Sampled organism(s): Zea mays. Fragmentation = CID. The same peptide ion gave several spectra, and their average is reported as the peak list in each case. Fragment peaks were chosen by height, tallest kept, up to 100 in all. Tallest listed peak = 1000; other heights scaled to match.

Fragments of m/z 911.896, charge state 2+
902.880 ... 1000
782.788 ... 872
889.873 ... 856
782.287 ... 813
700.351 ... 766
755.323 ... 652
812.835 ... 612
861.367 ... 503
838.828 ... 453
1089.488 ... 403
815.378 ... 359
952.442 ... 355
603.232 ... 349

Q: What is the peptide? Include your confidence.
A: TPDMSAMHHDTSHDLK 0.99

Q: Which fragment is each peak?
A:
603.23 b6
700.35 y6
755.32 y13++
782.29 b14++
782.79 b14++ isotope
812.84 y14++
815.38 y7
838.83 b15++
861.37 y15++
902.88 prec-H2O++
952.44 y8
1089.49 y9

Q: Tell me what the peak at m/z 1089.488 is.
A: That peak, m/z 1089.488, is y9: the last 9 residues (HHDTSHDLK), charge 1+.

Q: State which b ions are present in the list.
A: b6, b14 and b15.

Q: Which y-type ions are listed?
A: y6, y7, y8, y9, y13, y14 and y15.